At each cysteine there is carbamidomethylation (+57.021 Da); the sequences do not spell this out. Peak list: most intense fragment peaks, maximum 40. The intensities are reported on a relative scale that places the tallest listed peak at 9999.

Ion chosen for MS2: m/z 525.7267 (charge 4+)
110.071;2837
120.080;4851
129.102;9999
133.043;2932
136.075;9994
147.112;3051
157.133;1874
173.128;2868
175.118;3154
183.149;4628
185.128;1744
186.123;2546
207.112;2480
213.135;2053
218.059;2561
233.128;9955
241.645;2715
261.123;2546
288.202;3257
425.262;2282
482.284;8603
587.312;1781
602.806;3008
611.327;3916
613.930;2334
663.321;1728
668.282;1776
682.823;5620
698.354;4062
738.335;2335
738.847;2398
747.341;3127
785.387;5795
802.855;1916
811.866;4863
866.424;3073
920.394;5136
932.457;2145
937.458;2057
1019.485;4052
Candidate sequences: {"PYGCEECGKSFSSEGHLR": "99%"}
Modifications: only the fixed ones | Monoisotopic mass: 2098.8837 Da | Intensity explained: 75% | Precursor neutral mass: 2098.878 Da
Peak labels: immonium Y 136.075 | a2 233.128 | y4 482.284 | y7 785.387 | y12^2 682.823 | y16^2 920.394 | y14^2 811.866 | immonium F 120.080 | y6 698.354 | y9 1019.485 | y5 611.327 | y2 288.202 | y1 175.118 | y13^2 747.341 | y11^2 602.806 | immonium C(cam) 133.043 | immonium H 110.071 | y4^2 241.645 | internal GC 218.059 | internal GK 186.123 | b2 261.123 | y13-H2O^2 738.335 | y16^3 613.930 | y3 425.262 | y8 932.457 | y3^2 213.135 | y14-H2O^2 802.855 | y17^3 668.282

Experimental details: Recorded for this sample: run type: standard. Fragmentation | HCD. The peptides are synthetic standards.